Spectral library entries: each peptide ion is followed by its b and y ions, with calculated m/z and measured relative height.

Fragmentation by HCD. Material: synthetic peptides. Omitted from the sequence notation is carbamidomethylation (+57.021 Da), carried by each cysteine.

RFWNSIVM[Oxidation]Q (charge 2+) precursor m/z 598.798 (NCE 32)
147.08|540 = y1
294.11|830 = y2
304.18|30 = b2
346.17|80 = b5^2
393.18|130 = y3
402.71|20 = b6^2
452.25|30 = b7^2
490.26|50 = b3
604.30|130 = b4
691.33|530 = b5
804.42|850 = b6
903.48|1000 = b7
1050.52|170 = b8

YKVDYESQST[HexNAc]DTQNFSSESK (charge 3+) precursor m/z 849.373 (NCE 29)
234.14|460 = y2
292.17|480 = b2
391.23|340 = b3
450.22|300 = y4
506.26|600 = b4
537.25|870 = y5
669.32|120 = b5
684.32|380 = y6
798.37|1000 = b6
885.40|310 = b7
926.42|340 = y8
1013.46|380 = b8
1027.47|770 = y9
1100.49|320 = b9
1142.50|490 = y10

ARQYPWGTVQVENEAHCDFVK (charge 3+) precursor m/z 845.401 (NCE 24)
147.11|500 = y1
393.25|500 = y3
594.30|500 = b10^2
1071.48|500 = b18^2
1194.54|1000 = b20^2
1248.53|500 = y10

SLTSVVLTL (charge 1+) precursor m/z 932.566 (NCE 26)
201.12|41 = b2
233.15|123 = y2
302.17|137 = b3
346.23|41 = y3
389.20|110 = b4
445.30|96 = y4
488.27|712 = b5
544.37|27 = y5
587.34|1000 = b6
631.40|14 = y6
700.42|370 = b7
801.47|288 = b8

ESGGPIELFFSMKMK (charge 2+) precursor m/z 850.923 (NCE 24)
147.11|286 = y1
278.15|143 = y2
406.25|95 = y3
537.29|143 = y4
624.32|381 = y5
670.30|95 = b7
685.86|905 = y11^2
714.37|524 = y12^2
742.89|1000 = y13^2
771.39|524 = y6
783.39|143 = b8
786.40|428 = y14^2
918.46|905 = y7
930.46|95 = b9
1031.54|714 = y8
1160.58|857 = y9

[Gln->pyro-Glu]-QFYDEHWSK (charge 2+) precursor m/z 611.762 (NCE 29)
147.11|460 = y1
234.14|870 = y2
259.11|120 = b2
279.15|20 = y4^2
343.67|100 = y5^2
401.18|330 = y6^2
420.22|920 = y3
422.17|230 = b3
482.71|1000 = y7^2
537.20|250 = b4
556.25|90 = y8^2
557.28|650 = y4
666.24|30 = b5
686.33|490 = y5
801.35|800 = y6
803.30|450 = b6
964.42|240 = y7
989.38|180 = b7
1076.41|180 = b8

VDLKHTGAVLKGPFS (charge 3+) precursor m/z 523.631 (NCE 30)
106.05|330 = y1
215.10|620 = b2
253.12|110 = y2
297.17|30 = b5^2
324.69|70 = y6^2
328.19|50 = b3
347.70|140 = b6^2
350.17|180 = y3
374.22|60 = y7^2
376.21|190 = b7^2
407.19|340 = y4
411.73|430 = b8^2
438.25|60 = y9^2
456.28|40 = b4
461.26|240 = b9^2
488.78|10 = y10^2
535.29|500 = y5
557.31|360 = y11^2
581.85|50 = b11^2
593.34|80 = b5
610.36|80 = b12^2
621.35|240 = y12^2
648.37|700 = y6
658.89|40 = b13^2
677.90|560 = y13^2
694.39|30 = b6
732.42|170 = b14^2
735.41|1000 = y14^2
747.44|260 = y7
751.41|30 = b7
818.48|110 = y8
822.45|200 = b8
875.50|170 = y9
921.52|70 = b9
976.55|100 = y10
1034.60|50 = b10
1113.61|70 = y11

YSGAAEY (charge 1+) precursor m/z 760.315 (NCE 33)
182.08|319 = y1
251.10|458 = b2
308.12|1000 = b3
311.12|153 = y2
379.16|514 = b4
382.16|111 = y3
450.20|264 = b5
579.24|167 = b6